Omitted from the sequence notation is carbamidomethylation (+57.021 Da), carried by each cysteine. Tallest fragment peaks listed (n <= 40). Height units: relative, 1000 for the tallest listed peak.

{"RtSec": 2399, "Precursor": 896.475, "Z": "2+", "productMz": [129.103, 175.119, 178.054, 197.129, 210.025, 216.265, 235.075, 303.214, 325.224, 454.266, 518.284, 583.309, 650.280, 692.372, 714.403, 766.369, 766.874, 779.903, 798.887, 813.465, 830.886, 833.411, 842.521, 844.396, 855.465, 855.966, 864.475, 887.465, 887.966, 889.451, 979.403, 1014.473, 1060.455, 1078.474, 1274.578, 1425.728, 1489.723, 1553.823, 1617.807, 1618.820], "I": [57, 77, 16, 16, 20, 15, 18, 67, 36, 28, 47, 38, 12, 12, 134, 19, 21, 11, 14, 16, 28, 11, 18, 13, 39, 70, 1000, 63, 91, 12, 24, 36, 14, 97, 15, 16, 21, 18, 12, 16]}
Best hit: EVVREVAGLM(ox)PYEKR [uncertain, 60%]; or none of these [uncertain, 40%]
Observed mass: 1790.935 Da
What each peak is: 175.119: y(1), 303.214: y(2), 692.372: y(5), 864.475: p-CH4SO++, 887.465: p-H2O++, 887.966: p-NH3++, 1425.728: b(13)-CH4SO, 1489.723: b(13), 1553.823: b(14)-CH4SO

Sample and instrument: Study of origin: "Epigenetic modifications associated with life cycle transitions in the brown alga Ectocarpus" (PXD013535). Source species: Ectocarpus siliculosus. Sample conditions: strain: Ec32; material: histones from isolated nuclei; extract: acid-extracted histones, SDS-PAGE gel band, protease digest. Digest: trypsin. Instrument and fragmentation method: Q Exactive HF-X, HCD.